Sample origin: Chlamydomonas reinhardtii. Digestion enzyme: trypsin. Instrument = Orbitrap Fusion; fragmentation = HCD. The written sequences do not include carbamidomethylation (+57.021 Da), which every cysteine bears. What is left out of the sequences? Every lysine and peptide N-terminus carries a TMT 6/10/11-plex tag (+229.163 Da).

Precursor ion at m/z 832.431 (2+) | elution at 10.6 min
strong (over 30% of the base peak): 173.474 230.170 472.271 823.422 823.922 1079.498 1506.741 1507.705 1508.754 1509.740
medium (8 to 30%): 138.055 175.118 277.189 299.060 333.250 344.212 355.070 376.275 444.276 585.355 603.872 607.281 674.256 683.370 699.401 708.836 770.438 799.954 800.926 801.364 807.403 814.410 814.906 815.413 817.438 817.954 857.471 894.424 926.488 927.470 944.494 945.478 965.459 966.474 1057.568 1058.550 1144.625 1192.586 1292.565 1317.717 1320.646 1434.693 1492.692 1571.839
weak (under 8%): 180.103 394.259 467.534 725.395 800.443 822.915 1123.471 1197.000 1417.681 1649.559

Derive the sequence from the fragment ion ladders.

The precursor ion at m/z 832.431 carries charge 2+, so its neutral mass is 1662.847 Da.

Reading the y ions from the C-terminus, with water plus a proton (19.018) as the start:
y1 175.118: +156.100 = R
y? 607.281: +432.163 = a gap of unknown composition
y? 807.403: +200.122 = a gap that could be L/I + S, or T + V
y? 894.424: +87.021 = S
y? 965.459: +71.035 = A
y? 1079.498: +114.039 = N
y? 1192.586: +113.088 = L/I
y? 1320.646: +128.060 = Q
Interval from the last y ion to the full peptide (MH+): 343.21 = N with the terminal +229.16

Stepping through the b ions from the N-terminus, beginning from a proton (1.007):
b1 344.212: +343.205 = N with the terminal +229.16
b2 472.271: +128.059 = Q
b3 585.355: +113.084 = L/I
b4 699.401: +114.046 = N
b5 770.438: +71.037 = A
b6 857.471: +87.033 = S
b7 944.494: +87.023 = S
b8 1057.568: +113.074 = L/I

These singly charged ions give only part of the sequence: NQLNASSL(432.163 Da)R. Any L could be I.

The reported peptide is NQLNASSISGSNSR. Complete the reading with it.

SGSNS accounts for the 432.163 gap (calc. 432.160).
Calculated mass 1662.849 Da; observed 1662.847 Da.

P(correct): 0.99
Identified fragments: 175.118 y1 | 230.170 intact tag | 344.212 b1 | 444.276 a2 | 472.271 b2 | 585.355 b3 | 607.281 y6 | 699.401 b4 | 770.438 b5 | 807.403 y8 | 823.422 precursor-H2O^2+ | 823.922 precursor-NH3^2+ | 857.471 b6 | 894.424 y9 | 926.488 b7-H2O | 927.470 b7-NH3 | 944.494 b7 | 965.459 y10 | 1057.568 b8 | 1079.498 y11 | 1144.625 b9 | 1192.586 y12 | 1320.646 y13